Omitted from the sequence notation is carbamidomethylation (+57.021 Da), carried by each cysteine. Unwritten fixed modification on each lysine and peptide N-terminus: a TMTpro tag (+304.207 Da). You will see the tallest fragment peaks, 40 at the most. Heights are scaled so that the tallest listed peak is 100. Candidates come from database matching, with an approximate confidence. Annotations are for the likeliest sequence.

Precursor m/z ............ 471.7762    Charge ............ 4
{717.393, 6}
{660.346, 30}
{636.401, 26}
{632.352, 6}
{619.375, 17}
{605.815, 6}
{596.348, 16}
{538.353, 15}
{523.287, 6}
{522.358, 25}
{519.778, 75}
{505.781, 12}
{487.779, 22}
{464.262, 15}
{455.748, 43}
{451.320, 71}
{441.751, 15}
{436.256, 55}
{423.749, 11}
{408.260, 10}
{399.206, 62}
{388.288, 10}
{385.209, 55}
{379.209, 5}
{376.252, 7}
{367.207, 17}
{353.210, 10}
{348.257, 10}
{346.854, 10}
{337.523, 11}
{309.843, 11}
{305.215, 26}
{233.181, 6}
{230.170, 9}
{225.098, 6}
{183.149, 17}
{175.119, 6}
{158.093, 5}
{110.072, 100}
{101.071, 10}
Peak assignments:
451.320	y1 +K
522.358	y2 +A
636.401	y3 +N
376.252	b1 +A
523.287	b2 +M[Oxidation]
660.346	b3 +H
399.206	b4^2 +H
455.748	b5^2 +L
519.778	b6^2 +Q
346.854	b6^3
379.209	b7^3 +P
717.393	b10^2 +LNA
619.375	y3-NH3
596.348	b3-CH4SO
348.257	a1
632.352	a3
101.071	imm(Q)
110.072	imm(H)
305.215	tag ion
Rank 1: AM[Oxidation]HHLQPLNAK
Reliability: 0.99
Also possible: none in contention
Molecular formula: C71[13C]14H140N20[15N]4O21S
Theoretical neutral mass: 1883.0697 Da
Mass error: +3.2 ppm
Share of listed intensity explained: 63%
Bond coverage: 10 of 10
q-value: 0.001
Species: Homo sapiens
Order not shown by the fragments: none

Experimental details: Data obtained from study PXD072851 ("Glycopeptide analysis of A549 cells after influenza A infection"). The sample: organism: Homo sapiens; influenza A virus; strain: A549; material: cells; fraction: F13. Enzyme: trypsin. Fragmented using HCD.